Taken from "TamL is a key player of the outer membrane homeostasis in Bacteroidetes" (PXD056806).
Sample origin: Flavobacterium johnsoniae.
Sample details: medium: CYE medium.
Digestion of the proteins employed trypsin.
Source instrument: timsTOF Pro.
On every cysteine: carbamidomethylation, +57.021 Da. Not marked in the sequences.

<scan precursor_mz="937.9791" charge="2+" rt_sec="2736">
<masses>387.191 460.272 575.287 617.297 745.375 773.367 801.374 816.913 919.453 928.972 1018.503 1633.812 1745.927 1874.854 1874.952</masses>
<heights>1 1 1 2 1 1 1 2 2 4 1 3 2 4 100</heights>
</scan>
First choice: ELMKDQLVTNQDEALK
Confidence: 0.90
Elemental formula: C79H135N21O29S | Calculated monoisotopic mass: 1873.9455 Da | Matched intensity: 87% | Backbone bonds with an ion: 4 of 15 | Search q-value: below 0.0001 | Observed mass: 1873.944 Da | Order not shown by the fragments: M3-D5, Q6-D12, E13-K16
Explained peaks:
  460.272 y4
  617.297 b5
  816.913 y14^2+
  928.972 prec-H2O^2+
  1745.927 y15
  1874.952 prec